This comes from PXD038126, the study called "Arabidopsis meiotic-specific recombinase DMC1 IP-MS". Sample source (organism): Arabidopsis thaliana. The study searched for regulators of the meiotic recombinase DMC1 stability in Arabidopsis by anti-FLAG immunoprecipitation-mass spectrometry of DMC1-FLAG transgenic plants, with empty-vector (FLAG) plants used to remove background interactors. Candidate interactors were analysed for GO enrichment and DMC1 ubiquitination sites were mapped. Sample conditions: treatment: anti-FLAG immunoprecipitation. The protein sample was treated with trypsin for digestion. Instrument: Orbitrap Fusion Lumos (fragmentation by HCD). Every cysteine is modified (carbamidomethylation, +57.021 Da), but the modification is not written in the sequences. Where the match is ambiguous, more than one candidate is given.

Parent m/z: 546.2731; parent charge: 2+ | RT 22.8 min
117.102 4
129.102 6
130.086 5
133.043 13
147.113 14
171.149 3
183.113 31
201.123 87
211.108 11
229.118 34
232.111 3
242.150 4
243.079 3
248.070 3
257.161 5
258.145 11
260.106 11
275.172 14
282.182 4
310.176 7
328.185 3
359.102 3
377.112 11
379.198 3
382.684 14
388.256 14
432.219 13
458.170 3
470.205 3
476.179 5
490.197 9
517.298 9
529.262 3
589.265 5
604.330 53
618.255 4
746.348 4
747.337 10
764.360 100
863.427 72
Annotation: 147.11 [y1 +K]; 275.17 [y2 +Q]; 388.26 [y3 +L]; 517.30 [y4 +E]; 604.33 [y5 +S]; 764.36 [y6 +C]; 382.68 [y6^2]; 863.43 [y7 +V]; 432.22 [y7^2]; 229.12 [b2 +EV]; 328.19 [b3 +V]; 129.10 [y1-18]; 130.09 [y1-17]; 257.16 [y2-18]; 258.15 [y2-17]; 746.35 [y6-18]; 747.34 [y6-17]; 211.11 [b2-18]; 310.18 [b3-18]; 470.21 [b4-18]; 201.12 [a2]; 232.11 [int. VC-28]; 242.15 [int. LQ]; 248.07 [int. CS]; 260.11 [int. VC]; 359.10 [int. CSE-18]; 377.11 [int. CSE]; 476.18 [int. VCSE]; 490.20 [int. CSEL]; 133.04 [imm(C(cam))]
First choice: EVVCSELQK
Estimated confidence: 99%
Runners-up: none found
Monoisotopic mass: 1090.5329 Da | Error: -1.1 ppm | Matched intensity: 90% | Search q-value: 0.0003 | Precursor neutral mass: 1090.532 Da